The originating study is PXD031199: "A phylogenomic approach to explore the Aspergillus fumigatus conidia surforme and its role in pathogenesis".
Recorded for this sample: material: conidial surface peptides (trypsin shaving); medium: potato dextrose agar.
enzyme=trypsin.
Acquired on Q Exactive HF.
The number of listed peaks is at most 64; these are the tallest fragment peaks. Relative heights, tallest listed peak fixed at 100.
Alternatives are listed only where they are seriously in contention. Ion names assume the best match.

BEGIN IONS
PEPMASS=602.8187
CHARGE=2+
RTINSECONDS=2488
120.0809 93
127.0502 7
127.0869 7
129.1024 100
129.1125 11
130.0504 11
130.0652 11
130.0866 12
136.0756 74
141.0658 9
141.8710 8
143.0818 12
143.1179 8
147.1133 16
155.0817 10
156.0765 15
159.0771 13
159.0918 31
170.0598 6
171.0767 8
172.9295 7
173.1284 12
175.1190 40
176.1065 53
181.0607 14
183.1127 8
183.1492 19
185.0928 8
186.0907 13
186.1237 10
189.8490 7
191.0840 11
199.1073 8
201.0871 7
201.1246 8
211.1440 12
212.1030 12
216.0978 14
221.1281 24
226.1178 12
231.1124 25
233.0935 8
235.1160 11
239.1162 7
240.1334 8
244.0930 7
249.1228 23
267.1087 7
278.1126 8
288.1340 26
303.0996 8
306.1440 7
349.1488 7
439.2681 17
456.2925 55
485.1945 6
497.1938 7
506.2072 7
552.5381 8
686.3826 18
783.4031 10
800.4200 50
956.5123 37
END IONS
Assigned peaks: 175.1190 y1+, 456.2925 y4+, 686.3826 y6+, 800.4200 y7+, 956.5123 y9+, 249.1228 b2+, 306.1440 b3+, 439.2681 y4-NH3+, 783.4031 y7-NH3+, 231.1124 b2-H2O+, 288.1340 b3-H2O+, 221.1281 a2+, 120.0809 immonium F, 129.1125 immonium R
Assignment: FTGVNTEPIAR
ID confidence: near certain
Modified residues: none; Monoisotopic mass: 1203.6248 Da; Mass error: -1.6 ppm; Share of listed intensity explained: 39%; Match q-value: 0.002; Termini: one end was not made by the enzyme; Residues whose order the peaks leave open: F1-T2, T6-E7, P8-A10